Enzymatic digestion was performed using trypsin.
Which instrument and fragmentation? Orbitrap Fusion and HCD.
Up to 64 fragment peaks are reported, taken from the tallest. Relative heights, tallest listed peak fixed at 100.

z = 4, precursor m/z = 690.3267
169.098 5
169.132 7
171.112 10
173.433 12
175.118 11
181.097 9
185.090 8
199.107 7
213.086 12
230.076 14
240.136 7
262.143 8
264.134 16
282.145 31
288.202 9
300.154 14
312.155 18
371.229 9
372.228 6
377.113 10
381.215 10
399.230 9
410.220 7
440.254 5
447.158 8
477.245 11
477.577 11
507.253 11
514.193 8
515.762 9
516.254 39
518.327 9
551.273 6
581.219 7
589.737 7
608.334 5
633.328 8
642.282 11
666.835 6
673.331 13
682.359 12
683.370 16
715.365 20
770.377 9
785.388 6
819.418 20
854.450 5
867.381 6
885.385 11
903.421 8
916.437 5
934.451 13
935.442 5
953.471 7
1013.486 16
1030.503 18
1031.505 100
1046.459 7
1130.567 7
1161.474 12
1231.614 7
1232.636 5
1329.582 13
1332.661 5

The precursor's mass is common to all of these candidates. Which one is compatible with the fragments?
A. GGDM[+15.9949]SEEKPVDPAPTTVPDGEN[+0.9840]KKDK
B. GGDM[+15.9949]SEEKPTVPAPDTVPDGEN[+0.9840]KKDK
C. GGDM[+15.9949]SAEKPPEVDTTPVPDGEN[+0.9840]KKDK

Candidate A. Matching the b and y ions to the spectrum gives 19 for A, 12 for B and 15 for C.

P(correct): 95%
Fragment matches:
1031.505 → y9
516.254 → y9++
282.145 → PTT-H2O internal
715.365 → y13++
819.418 → y7
312.155 → y8+++
1013.486 → y9-H2O
230.076 → b3
300.154 → PTT internal
1329.582 → b13
934.451 → y8
1161.474 → b11
213.086 → DP internal
477.577 → y13+++ M+1
507.253 → y9-H2O++
477.245 → y13+++
377.113 → b4
171.112 → PT-CO internal
181.097 → PT-H2O internal
518.327 → y4
185.090 → DP-CO internal
262.143 → y2
1130.567 → y10
1046.459 → b10
199.107 → PT internal
1231.614 → y11
410.220 → y7++
666.835 → y12++
372.228 → y3-H2O
169.098 → PA internal
916.437 → y8-H2O
440.254 → KPVD internal
1332.661 → y12